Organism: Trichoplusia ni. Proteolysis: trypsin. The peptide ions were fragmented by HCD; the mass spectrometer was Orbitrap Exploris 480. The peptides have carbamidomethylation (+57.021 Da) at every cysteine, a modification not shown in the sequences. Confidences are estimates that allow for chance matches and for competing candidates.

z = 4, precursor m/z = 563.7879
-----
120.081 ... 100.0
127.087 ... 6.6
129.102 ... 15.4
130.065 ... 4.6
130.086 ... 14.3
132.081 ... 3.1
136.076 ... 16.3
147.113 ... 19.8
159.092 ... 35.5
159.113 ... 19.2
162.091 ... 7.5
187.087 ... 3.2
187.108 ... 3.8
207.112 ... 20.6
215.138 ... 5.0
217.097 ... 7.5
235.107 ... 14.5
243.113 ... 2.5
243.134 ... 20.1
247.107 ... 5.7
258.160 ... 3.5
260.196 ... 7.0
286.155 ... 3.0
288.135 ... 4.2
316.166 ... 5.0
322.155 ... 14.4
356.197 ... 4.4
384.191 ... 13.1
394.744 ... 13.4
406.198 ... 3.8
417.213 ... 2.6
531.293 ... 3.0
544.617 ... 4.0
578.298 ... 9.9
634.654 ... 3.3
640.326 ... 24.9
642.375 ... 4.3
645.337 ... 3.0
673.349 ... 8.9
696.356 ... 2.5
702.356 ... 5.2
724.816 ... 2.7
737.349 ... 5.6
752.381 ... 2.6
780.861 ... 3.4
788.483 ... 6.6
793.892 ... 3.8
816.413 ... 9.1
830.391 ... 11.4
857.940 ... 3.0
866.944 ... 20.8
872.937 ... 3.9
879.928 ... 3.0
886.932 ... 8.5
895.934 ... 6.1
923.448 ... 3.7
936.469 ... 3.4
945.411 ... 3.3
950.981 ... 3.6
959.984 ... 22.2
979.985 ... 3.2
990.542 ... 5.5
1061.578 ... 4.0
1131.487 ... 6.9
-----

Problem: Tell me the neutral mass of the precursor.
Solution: In daltons, 2251.122, from (m/z − 1.00728) × 4.

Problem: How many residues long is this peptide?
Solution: Length: 19 residues.

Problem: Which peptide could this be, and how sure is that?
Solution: FSVWTGREPMASDCRIVLK (firm, 99%)

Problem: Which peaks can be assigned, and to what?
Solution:
y1: 147.11
y2: 260.20
y6: 788.48
y6²⁺: 394.74
y8: 990.54
y9: 1061.58
y9²⁺: 531.29
y11²⁺: 645.34
y14²⁺: 816.41
y14³⁺: 544.62
y15²⁺: 866.94
y15³⁺: 578.30
y16²⁺: 959.98
y16³⁺: 640.33
y17³⁺: 673.35
y18³⁺: 702.36
b2: 235.11
y1-H2O: 129.10
y1-NH3: 130.09
y15-H2O²⁺: 857.94
y16-H2O²⁺: 950.98
b2-H2O: 217.10
b3-H2O: 316.17
a2: 207.11
internal SV-CO: 159.11
internal SV: 187.11
internal VW-CO: 258.16
internal VW: 286.16
internal WT: 288.14
F immonium: 120.08
W immonium: 159.09

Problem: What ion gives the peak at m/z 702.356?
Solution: Peak at m/z 702.356, assigned y18³⁺: the last 18 residues (SVWTGREPMASDCRIVLK), charge 3+.

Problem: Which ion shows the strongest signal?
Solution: What appears at m/z 120.081 is F immonium, namely the immonium ion of phenylalanine.

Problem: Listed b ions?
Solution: b2.

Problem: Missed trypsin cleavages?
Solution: No cut occurred after R7 and R15, so the count is 2.